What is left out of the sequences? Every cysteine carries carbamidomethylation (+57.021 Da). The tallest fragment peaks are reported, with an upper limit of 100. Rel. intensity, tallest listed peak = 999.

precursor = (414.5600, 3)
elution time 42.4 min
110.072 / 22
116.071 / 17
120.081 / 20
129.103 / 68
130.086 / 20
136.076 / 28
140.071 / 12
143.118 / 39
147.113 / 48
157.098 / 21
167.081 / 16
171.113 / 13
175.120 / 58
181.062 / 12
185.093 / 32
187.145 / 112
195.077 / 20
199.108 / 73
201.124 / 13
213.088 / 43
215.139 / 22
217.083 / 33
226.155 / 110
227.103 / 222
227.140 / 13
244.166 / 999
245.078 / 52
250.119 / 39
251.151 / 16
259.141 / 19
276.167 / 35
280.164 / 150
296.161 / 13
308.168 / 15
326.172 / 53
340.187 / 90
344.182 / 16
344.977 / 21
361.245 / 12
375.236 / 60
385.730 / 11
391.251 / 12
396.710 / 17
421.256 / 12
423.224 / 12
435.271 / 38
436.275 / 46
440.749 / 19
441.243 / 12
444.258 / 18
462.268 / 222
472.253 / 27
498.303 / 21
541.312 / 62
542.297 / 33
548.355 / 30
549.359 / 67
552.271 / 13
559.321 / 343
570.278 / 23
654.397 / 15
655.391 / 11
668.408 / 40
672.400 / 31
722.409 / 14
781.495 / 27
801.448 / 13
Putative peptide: ETLPELPSVTR
Confidence: very likely
Mods: none
Mass error: -6.6 ppm
Intensity explained: 35%
Protein: Glutamyl-tRNA(Gln) amidotransferase subunit B, mitochondrial (GATB, O75879)
Position in protein: 371-381
Taxon: Homo sapiens
Neutral mass: 1240.658 Da
Labelled peaks: {"y1": 175.120, "y2": 276.167, "y3": 375.236, "y4": 462.268, "y5": 559.321, "y5²⁺": 280.164, "y6": 672.400, "y7": 801.448, "b3": 344.182, "b5": 570.278, "y2-NH3": 259.141, "y4-H2O": 444.258, "y5-H2O": 541.312, "y5-NH3": 542.297, "y6-H2O": 654.397, "y8-H2O²⁺": 440.749, "y8-NH3²⁺": 441.243, "b2-H2O": 213.088, "b3-H2O": 326.172, "b4-H2O": 423.224, "b5-H2O": 552.271, "internal-LPE": 340.187}

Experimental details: The analysed material came from Homo sapiens. Digestion of the proteins employed trypsin. The data were collected using HCD fragmentation.